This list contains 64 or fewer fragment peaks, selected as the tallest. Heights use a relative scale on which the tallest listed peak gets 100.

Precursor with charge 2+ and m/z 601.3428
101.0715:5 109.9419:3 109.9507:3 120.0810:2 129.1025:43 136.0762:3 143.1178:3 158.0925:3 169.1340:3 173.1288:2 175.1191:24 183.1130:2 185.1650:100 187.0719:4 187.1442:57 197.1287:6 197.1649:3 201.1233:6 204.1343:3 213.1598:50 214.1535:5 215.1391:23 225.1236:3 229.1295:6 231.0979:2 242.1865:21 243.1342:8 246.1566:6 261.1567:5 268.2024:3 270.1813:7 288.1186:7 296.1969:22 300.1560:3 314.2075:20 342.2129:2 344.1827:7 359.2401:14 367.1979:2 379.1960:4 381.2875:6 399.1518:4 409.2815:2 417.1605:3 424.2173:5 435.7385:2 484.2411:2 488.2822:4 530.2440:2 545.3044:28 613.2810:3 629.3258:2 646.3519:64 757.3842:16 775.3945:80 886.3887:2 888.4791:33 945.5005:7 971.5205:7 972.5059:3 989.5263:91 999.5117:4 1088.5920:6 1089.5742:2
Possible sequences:
  LVTLETGEIAR (confidence 99%)
Mods: none | Monoisotopic mass: 1200.6714 Da | Matched intensity: 83% | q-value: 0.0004 | From protein: Polyribonucleotide nucleotidyltransferase (pnp, A0A291IL37) | Residues: 14-24 | Measured neutral mass: 1200.671 Da | Order not shown by the fragments: none
Matched peaks: 158.0925: y1-NH3, 173.1288: internal VT-CO, 175.1191: y1, 183.1130: internal VT-H2O, 185.1650: a2, 187.0719: internal GE, 187.1442: internal TL-CO, 197.1287: internal TL-H2O, 201.1233: internal VT, 213.1598: b2, 215.1391: internal TL, 225.1236: internal LE-H2O, 229.1295: y2-NH3, 231.0979: internal ET, 243.1342: internal LE, 246.1566: y2, 288.1186: internal ETG, 296.1969: b3-H2O, 300.1560: internal GEI, 314.2075: b3, 342.2129: y3-NH3, 344.1827: internal TLE, 359.2401: y3, 379.1960: y7-H2O(2+), 409.2815: b4-H2O, 417.1605: internal ETGE, 435.7385: y8-H2O(2+), 488.2822: y4, 545.3044: y5, 629.3258: y6-NH3, 646.3519: y6, 757.3842: y7-H2O, 775.3945: y7, 888.4791: y8, 971.5205: y9-H2O, 972.5059: y9-NH3, 989.5263: y9, 1088.5920: y10

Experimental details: The sample is from Methylomonas sp. Sample details: strain: DH-1; material: cells; medium: nitrate mineral salts medium with 20% methane. Cleavage enzyme: trypsin. MS2 spectra: HCD, acquired on Q Exactive Plus.